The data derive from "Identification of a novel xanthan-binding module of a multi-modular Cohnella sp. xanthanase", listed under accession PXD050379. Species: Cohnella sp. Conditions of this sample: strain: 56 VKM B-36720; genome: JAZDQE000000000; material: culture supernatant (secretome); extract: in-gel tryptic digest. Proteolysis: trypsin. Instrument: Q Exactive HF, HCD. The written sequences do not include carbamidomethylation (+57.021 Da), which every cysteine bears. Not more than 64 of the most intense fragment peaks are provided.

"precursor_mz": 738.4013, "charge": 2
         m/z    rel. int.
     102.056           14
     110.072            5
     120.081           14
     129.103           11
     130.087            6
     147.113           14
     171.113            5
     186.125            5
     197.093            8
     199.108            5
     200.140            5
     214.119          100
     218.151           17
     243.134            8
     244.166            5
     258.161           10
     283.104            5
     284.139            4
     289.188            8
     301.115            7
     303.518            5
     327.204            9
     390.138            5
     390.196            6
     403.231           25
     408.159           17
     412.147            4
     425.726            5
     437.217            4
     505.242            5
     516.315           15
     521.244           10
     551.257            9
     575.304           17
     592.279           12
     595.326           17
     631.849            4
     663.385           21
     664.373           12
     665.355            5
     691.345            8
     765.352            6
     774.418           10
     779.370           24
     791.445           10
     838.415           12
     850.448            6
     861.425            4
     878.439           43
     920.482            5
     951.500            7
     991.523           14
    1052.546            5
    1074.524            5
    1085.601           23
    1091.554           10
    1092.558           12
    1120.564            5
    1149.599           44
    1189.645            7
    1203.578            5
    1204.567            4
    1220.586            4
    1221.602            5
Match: VNIPTIFVSGGPM(ox)K 50%; VNIPTLFVSGGPM(ox)K 50%
Observed mass: 1474.788 Da
Peaks accounted for under the best match:
mz,ion
147.113,y1
505.242,y5
592.279,y6
691.345,y7
838.415,y8
951.500,y9
1052.546,y10
1149.599,y11
575.304,y11^2
631.849,y12^2
214.119,b2
327.204,b3
1085.601,b11
129.103,y1-H2O
130.087,y1-NH3
774.418,y8-CH4SO
197.093,b2-NH3
186.125,a2
120.081,imm. F
Likely co-fragmented peptide: LGEHNIDVLEGNEQFINAAK, 3+, precursor 737.71. Ions: b2 171.113, y2 218.151, y3 289.188, y4 403.231, b4 437.217, y5 516.315, b5 551.257, y6 663.385, b7 779.370, y7 791.445, b8 878.439, y8 920.482, b9 991.523, y10 1091.554, b10 1120.564, y11 1220.586